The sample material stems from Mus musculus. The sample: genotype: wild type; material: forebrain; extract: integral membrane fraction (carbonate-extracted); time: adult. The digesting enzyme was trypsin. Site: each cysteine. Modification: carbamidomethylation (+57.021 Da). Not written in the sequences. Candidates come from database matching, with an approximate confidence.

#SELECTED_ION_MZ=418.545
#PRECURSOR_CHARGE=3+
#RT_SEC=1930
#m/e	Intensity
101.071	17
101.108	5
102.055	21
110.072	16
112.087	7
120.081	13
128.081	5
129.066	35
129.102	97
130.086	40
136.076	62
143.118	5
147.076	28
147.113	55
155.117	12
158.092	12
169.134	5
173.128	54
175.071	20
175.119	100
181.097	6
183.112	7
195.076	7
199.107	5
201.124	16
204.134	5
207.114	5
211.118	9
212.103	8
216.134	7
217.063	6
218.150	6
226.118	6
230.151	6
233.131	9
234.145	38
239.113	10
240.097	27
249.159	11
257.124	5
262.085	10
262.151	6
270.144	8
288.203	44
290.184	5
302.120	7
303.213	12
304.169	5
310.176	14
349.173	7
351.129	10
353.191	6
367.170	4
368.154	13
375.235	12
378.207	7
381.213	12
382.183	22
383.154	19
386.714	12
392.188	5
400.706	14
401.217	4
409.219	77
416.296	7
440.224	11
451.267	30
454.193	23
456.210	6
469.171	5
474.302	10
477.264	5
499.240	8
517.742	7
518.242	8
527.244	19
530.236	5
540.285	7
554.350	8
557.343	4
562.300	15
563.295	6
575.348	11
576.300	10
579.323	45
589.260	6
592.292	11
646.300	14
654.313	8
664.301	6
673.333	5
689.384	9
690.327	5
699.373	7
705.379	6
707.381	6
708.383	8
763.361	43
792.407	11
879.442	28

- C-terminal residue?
  That is lysine (K).

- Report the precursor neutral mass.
  1252.613 Da, found by subtracting 1.00728 from the m/z and multiplying the difference by 3.

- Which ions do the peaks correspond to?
  147.113 [y1 +K], 234.145 [y2 +S], 349.173 [y3 +D], 477.264 [y4 +K], 592.292 [y5 +D], 705.379 [y6 +I], 353.191 [y6^2], 792.407 [y7 +S], 879.442 [y8 +S], 440.224 [y8^2], 540.285 [y10^2 +SI], 175.071 [b2 +SS], 129.102 [y1-18], 130.086 [y1-17], 216.134 [y2-18], 147.076 [a2], 101.108 [K immonium]

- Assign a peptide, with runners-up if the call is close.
  SSSISSIDKDSK
Match confidence: 0.99

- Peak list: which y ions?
  y1, y2, y3, y4, y5, y6, y7, y8 and y10.

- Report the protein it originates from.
  Syntaxin-binding protein 5-like (Stxbp5l, Q5DQR4), residues 817 to 828.